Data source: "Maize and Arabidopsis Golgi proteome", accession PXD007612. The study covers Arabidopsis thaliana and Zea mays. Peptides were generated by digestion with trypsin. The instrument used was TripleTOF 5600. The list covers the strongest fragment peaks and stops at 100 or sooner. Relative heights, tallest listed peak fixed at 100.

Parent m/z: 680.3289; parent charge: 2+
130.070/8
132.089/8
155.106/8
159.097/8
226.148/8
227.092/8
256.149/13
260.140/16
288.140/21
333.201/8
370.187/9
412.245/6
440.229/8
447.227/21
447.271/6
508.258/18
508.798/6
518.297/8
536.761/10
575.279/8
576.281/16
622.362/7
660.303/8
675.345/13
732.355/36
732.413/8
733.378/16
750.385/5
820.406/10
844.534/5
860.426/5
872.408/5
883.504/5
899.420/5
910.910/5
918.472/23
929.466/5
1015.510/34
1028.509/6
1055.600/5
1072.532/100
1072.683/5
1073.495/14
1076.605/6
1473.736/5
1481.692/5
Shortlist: {"TWGPWGVENGTR": "99%"}
Mods: none
Molecular formula: C61H86N18O18
Precursor mass error: +4.8 ppm
Matched intensity: 58%
Bond coverage: 8 of 11
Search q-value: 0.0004
Stretches of unproven order: T1-W2, G10-R12
Matched peaks:
y3	333.201
y4	447.227
y5	576.281
y6	675.345
y7	732.355
y8	918.472
y9	1015.510
y9++	508.258
y10	1072.532
y10++	536.761
b2	288.140
a2	260.140
internal-PWGV	440.229